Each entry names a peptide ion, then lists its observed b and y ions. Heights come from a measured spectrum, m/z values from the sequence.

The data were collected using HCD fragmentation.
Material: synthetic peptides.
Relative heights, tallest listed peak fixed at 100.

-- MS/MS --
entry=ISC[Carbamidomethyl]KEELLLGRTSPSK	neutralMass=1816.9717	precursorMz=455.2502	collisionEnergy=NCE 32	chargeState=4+
mz | Relative intensity (%) | ion
:-: | :-: | :-:
147.113 | 29 | y1
201.123 | 11 | b2
234.145 | 7 | y2
320.194 | 1 | y9+++
331.198 | 15 | y3
361.154 | 1 | b3
366.704 | 10 | y7++
374.171 | 3 | b6++
418.230 | 3 | y4
423.246 | 35 | y8++
430.713 | 2 | b7++
479.788 | 28 | y9++
486.616 | 13 | y13+++
489.249 | 1 | b4
536.330 | 15 | y10++
539.959 | 39 | y14+++
557.963 | 1 | b15+++
568.970 | 100 | y15+++
572.308 | 2 | b10++
600.851 | 16 | y11++
618.292 | 2 | b5
650.358 | 1 | b11++
665.372 | 46 | y12++
675.378 | 1 | y6
729.420 | 45 | y13++
732.400 | 25 | y7
744.398 | 1 | b13++
747.334 | 18 | b6
809.435 | 1 | y14++
845.484 | 25 | y8
860.418 | 8 | b7
958.568 | 9 | y9
973.502 | 1 | b8
1071.652 | 3 | y10
1200.695 | 2 | y11
1329.737 | 2 | y12

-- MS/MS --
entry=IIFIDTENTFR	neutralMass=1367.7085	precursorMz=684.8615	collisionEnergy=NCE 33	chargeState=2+
mz | Relative intensity (%) | ion
:-: | :-: | :-:
175.119 | 10 | y1
227.175 | 78 | b2
322.187 | 4 | y2
374.244 | 22 | b3
384.188 | 1 | y6++
423.235 | 3 | y3
487.328 | 1 | b4
498.243 | 1 | y8++
537.278 | 14 | y4
571.777 | 1 | y9++
602.355 | 1 | b5
666.321 | 10 | y5
767.368 | 46 | y6
882.395 | 93 | y7
995.479 | 49 | y8
1142.548 | 100 | y9
1255.632 | 6 | y10

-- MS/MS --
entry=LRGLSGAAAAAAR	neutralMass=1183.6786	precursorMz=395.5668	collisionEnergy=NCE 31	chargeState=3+
mz | Relative intensity (%) | ion
:-: | :-: | :-:
159.100 | 1 | y3++
175.119 | 22 | y1
194.619 | 3 | y4++
230.137 | 4 | y5++
246.156 | 12 | y2
264.169 | 1 | b5++
265.656 | 1 | y6++
270.192 | 2 | b2
292.679 | 1 | b6++
301.174 | 1 | y7++
317.193 | 51 | y3
327.214 | 1 | b3
328.198 | 4 | b7++
363.716 | 3 | b8++
388.230 | 100 | y4
399.235 | 1 | b9++
429.743 | 1 | y10++
440.298 | 2 | b4
459.267 | 77 | y5
470.272 | 1 | b11++
527.330 | 3 | b5
530.305 | 31 | y6
536.305 | 1 | y12++
584.352 | 32 | b6
601.342 | 2 | y7
655.389 | 62 | b7
658.363 | 1 | y8
726.426 | 36 | b8
745.395 | 1 | y9
797.463 | 7 | b9
868.500 | 1 | b10

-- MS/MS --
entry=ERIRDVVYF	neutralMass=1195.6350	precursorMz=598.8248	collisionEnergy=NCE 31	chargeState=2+
mz | Relative intensity (%) | ion
:-: | :-: | :-:
166.086 | 32 | y1
329.150 | 38 | y2
335.685 | 100 | b5++
385.219 | 16 | b6++
434.754 | 30 | b7++
516.285 | 46 | b8++
534.303 | 43 | y8++

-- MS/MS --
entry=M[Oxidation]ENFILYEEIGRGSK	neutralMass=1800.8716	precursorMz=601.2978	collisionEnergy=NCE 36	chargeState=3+
mz | Relative intensity (%) | ion
:-: | :-: | :-:
147.113 | 10 | y1
234.145 | 2 | y2
252.648 | 1 | y5++
277.085 | 34 | b2
291.166 | 8 | y3
309.190 | 12 | y6++
373.711 | 7 | y7++
438.233 | 16 | y8++
447.267 | 5 | y4
504.289 | 78 | y5
519.764 | 46 | y9++
538.197 | 43 | b4
576.306 | 39 | y10++
617.373 | 75 | y6
632.848 | 18 | y11++
651.281 | 16 | b5
706.383 | 6 | y12++
746.416 | 87 | y7
763.404 | 5 | y13++
764.365 | 8 | b6
827.925 | 1 | y14++
875.458 | 100 | y8
1038.521 | 87 | y9
1151.605 | 45 | y10
1264.690 | 11 | y11

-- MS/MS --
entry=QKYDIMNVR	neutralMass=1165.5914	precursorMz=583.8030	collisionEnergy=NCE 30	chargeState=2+
mz | Relative intensity (%) | ion
:-: | :-: | :-:
175.119 | 10 | y1
257.161 | 3 | b2
274.187 | 5 | y2
388.230 | 13 | y3
420.224 | 7 | b3
455.726 | 1 | y7++
519.271 | 33 | y4
519.774 | 12 | y8++
632.355 | 38 | y5
747.382 | 46 | y6
893.419 | 2 | b7
910.445 | 100 | y7
1038.540 | 1 | y8

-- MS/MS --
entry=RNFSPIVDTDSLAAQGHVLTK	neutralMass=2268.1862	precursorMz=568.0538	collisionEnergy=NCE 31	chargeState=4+
mz | Relative intensity (%) | ion
:-: | :-: | :-:
147.113 | 15 | y1
248.160 | 16 | y2
253.130 | 18 | b4++
271.151 | 4 | b2
301.656 | 28 | b5++
358.198 | 4 | b6++
361.245 | 13 | y3
407.732 | 1 | b7++
418.220 | 14 | b3
427.248 | 5 | y8++
460.313 | 7 | y4
462.767 | 11 | y9++
465.246 | 2 | b8++
505.252 | 82 | b4
515.769 | 2 | b9++
518.942 | 2 | y15+++
519.309 | 8 | y10++
562.825 | 17 | y11++
573.283 | 2 | b10++
588.988 | 3 | y17+++
597.372 | 4 | y5
602.305 | 4 | b5
620.338 | 18 | y12++
654.393 | 19 | y6
670.862 | 18 | y13++
708.367 | 2 | b20+++
715.389 | 100 | b6
728.376 | 36 | y14++
777.910 | 20 | y15++
782.452 | 13 | y7
814.457 | 9 | b7
834.452 | 2 | y16++
853.489 | 30 | y8
924.526 | 33 | y9
929.484 | 6 | b8
1037.610 | 5 | y10
1124.642 | 4 | y11
1239.669 | 2 | y12

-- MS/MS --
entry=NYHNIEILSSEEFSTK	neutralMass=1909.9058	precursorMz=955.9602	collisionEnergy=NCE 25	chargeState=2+
mz | Relative intensity (%) | ion
:-: | :-: | :-:
415.172 | 22 | b3
642.299 | 10 | b5
715.333 | 7 | b12++
771.342 | 8 | b6
817.407 | 100 | y14++
827.378 | 9 | y7
884.426 | 23 | b7
898.939 | 12 | y15++
914.410 | 32 | y8
1027.494 | 26 | y9
1140.578 | 11 | y10
1269.621 | 42 | y11
1382.705 | 26 | y12
1496.748 | 43 | y13

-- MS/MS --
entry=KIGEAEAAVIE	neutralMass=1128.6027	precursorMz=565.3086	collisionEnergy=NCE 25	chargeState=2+
mz | Relative intensity (%) | ion
:-: | :-: | :-:
148.060 | 36 | y1
242.186 | 1 | b2
261.145 | 62 | y2
299.208 | 1 | b3
350.187 | 1 | b7++
360.213 | 2 | y3
385.706 | 9 | b8++
428.250 | 2 | b4
431.250 | 1 | y4
435.240 | 15 | b9++
491.782 | 4 | b10++
499.287 | 1 | b5
502.287 | 1 | y5
699.367 | 4 | b7
770.404 | 24 | b8
869.473 | 100 | b9
982.557 | 23 | b10

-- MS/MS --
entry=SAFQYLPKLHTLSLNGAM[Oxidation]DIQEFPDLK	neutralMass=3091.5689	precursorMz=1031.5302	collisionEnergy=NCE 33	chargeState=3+
mz | Relative intensity (%) | ion
:-: | :-: | :-:
147.113 | 35 | y1
159.076 | 15 | b2
260.197 | 63 | y2
306.145 | 29 | b3
375.224 | 11 | y3
434.203 | 23 | b4
472.277 | 100 | y4
597.267 | 26 | b5
619.345 | 35 | y5
710.351 | 7 | b6
748.388 | 20 | y6
876.446 | 9 | y7
989.530 | 13 | y8
1023.004 | 9 | y18++
1048.583 | 9 | b9
1104.557 | 10 | y9
1467.757 | 8 | y25++